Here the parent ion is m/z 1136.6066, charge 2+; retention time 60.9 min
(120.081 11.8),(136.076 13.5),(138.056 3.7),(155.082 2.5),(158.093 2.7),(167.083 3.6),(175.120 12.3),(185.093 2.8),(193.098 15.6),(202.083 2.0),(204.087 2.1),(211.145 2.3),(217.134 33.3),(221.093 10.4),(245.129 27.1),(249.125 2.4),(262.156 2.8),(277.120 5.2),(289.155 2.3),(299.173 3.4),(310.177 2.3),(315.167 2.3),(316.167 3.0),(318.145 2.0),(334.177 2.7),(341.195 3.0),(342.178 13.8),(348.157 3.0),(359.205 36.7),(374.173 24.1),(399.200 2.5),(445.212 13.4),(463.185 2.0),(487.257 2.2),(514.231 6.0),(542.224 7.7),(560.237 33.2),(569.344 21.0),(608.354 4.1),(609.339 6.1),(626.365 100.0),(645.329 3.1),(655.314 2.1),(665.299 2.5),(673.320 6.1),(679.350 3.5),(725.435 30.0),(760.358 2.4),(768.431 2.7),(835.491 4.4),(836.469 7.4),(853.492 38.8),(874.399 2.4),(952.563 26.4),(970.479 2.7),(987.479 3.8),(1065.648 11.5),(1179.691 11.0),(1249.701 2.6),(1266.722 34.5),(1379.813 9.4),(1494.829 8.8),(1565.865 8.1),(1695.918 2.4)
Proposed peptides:
1. GYLPFEADISNLVQVGPLPSR | very high
Molecular formula: C104H162N26O31
Share of listed intensity explained: 90%
Bonds covered: 15 of 20
Protein: Beta-glucuronidase (GUSB, P08236)
Protein's organism: Homo sapiens
Precursor neutral mass: 2271.199 Da
Residues whose order the peaks leave open: G1-Y2, P4-E6, P17-L18, P19-S20
Peak labels:
626.365,y6
853.492,y8
359.205,y3
1266.722,y12
217.134,internal PF-CO
560.237,internal PFEAD
725.435,y7
245.129,internal PF
952.563,y9
374.173,internal PFE
569.344,y5
193.098,a2
342.178,y3-NH3
136.076,imm(Y)
445.212,internal PFEA
175.120,y1
120.081,imm(F)
1065.648,y10
1179.691,y11
221.093,b2
1379.813,y13
1494.829,y14
1565.865,y15
836.469,y8-NH3
609.339,y6-NH3
673.320,internal PFEADI
277.120,internal FE
608.354,y6-H2O
167.083,internal PS-H2O
316.167,b3-H2O
348.157,internal FEA
341.195,y3-H2O
185.093,internal PS
334.177,b3
158.093,y1-NH3
1249.701,y12-NH3
155.082,internal GP
249.125,internal FE-CO
211.145,internal LP
315.167,internal ISN
487.257,internal LPFE
202.083,internal SN
463.185,internal FEAD

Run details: Origin (species): Homo sapiens. Fragmentation = HCD.